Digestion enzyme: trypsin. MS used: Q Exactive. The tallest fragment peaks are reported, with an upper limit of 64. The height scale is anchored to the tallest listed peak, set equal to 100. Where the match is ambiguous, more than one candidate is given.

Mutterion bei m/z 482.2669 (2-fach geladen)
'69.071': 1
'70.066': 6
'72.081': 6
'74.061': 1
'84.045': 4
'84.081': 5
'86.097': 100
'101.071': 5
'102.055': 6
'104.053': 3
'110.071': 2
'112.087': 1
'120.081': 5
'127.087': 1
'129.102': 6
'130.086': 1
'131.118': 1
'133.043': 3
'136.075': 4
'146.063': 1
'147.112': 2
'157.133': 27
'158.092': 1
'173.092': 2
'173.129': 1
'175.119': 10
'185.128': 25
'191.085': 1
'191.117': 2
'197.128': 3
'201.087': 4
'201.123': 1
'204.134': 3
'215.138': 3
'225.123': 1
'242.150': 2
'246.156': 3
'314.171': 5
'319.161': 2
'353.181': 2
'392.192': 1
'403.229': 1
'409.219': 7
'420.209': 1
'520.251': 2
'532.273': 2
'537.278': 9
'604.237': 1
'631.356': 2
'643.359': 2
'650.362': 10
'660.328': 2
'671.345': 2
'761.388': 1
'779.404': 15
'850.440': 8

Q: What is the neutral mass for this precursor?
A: 962.519 Da, found by subtracting 1.00728 from the m/z and multiplying the difference by 2.

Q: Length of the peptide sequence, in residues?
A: 8 amino acid residues.

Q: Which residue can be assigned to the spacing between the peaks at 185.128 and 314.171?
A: The spacing of 129.043 matches glutamate (E), whose residue mass is 129.043.

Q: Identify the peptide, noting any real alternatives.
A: LAELQYAR
Confidence: confident

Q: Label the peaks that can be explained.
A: 84.045: immonium E-H2O | 86.097: immonium L/I | 101.071: immonium Q | 102.055: immonium E | 112.087: immonium R-NH3 | 136.075: immonium Y | 157.133: a2 | 158.092: y1-NH3 | 173.092: int AE-CO | 175.119: y1 | 185.128: b2 | 201.087: int AE | 242.150: int LQ | 246.156: y2 | 314.171: b3 | 392.192: y3-NH3 | 409.219: y3 | 520.251: y4-NH3 | 537.278: y4 | 650.362: y5 | 761.388: y6-H2O | 779.404: y6 | 850.440: y7

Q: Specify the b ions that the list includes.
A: b2 and b3.

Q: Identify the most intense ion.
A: What appears at m/z 86.097 is immonium L/I, namely the immonium ion of leucine or isoleucine.

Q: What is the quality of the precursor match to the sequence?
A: The mass error is +0.7 ppm, as the calculated m/z is 482.2665.